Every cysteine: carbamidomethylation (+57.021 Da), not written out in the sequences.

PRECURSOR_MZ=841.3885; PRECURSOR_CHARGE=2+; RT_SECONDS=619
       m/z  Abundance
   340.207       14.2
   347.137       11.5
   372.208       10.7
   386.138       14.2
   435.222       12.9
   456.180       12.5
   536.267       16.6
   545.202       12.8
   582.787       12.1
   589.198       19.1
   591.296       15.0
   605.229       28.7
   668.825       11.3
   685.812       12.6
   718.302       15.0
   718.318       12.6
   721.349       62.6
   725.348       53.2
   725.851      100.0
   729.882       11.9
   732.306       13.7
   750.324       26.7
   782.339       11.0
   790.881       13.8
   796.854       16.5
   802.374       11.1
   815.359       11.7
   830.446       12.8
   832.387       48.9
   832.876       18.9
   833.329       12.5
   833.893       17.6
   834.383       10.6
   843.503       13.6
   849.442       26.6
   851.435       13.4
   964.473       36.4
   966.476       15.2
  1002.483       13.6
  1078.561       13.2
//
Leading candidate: TMNEELDKGQTNSSK, very high
Mods: none; Chemical formula: C66H112N20O29S; Share of listed intensity explained: 43%; Cleavages seen: 8 of 14; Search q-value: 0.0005; Observed mass: 1680.762 Da
Fragment annotation:
347.137 → b3
435.222 → y4
536.267 → y5
605.229 → b5
718.302 → b6
721.349 → y7
725.348 → y13²⁺
782.339 → y14-NH3²⁺
832.387 → prec-H2O²⁺
832.876 → prec-NH3²⁺
833.329 → b7
849.442 → y8
964.473 → y9

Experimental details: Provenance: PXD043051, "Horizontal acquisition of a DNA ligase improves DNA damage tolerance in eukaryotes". Sample origin: Adineta vaga. Sample details: material: whole animal soluble protein extract. Enzyme: trypsin. Measurements were performed with timsTOF Pro as the instrument.